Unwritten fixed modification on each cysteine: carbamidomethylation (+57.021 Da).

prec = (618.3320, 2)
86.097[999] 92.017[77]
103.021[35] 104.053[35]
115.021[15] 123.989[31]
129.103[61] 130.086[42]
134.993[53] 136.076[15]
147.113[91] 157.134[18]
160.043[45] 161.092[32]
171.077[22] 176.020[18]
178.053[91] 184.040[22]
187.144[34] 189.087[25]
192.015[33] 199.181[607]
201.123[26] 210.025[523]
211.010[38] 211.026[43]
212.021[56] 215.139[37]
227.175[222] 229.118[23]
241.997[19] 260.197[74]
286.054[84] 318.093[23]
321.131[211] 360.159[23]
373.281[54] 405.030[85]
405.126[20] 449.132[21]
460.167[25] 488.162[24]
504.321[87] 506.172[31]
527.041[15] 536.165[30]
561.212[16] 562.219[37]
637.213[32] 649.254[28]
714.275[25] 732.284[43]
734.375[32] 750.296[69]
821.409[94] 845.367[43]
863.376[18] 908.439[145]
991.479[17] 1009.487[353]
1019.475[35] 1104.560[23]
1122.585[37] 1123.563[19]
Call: ILTSSDDMLIK (99%)
PTMs: none
Theoretical neutral mass: 1234.6479 Da
Precursor mass error: +1.3 ppm
Share of listed intensity explained: 61%
Cleavages seen: 8 of 10
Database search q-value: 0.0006
Protein match: Coatomer subunit beta' (COPB2, P35606)
Neutral mass: 1234.649 Da
Specificity: one end was not made by the enzyme
Fragment assignments:
* 147.113 = y1
* 260.197 = y2
* 373.281 = y3
* 504.321 = y4
* 734.375 = y6
* 821.409 = y7
* 908.439 = y8
* 1009.487 = y9
* 227.175 = b2
* 863.376 = b8
* 129.103 = y1-18
* 130.086 = y1-17
* 991.479 = y9-18
* 1104.560 = y10-18
* 845.367 = b8-18
* 199.181 = a2
* 161.092 = internal TS-28
* 171.077 = internal TS-18
* 187.144 = internal LT-28
* 189.087 = internal TS
* 215.139 = internal LT
* 318.093 = internal SDD
* 360.159 = internal DML
* 405.126 = internal SSDD
* 449.132 = internal SDDM
* 86.097 = Imm-L/I
* 104.053 = Imm-M

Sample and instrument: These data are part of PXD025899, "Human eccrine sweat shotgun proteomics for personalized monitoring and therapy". Sample source (organism): Homo sapiens. Recorded for this sample: material: eccrine sweat; clinical group: healthy. Peptides were produced with trypsin as the protease. These spectra were measured on Q Exactive Plus. The software merged each recognised isotope cluster into one peak at charge 1.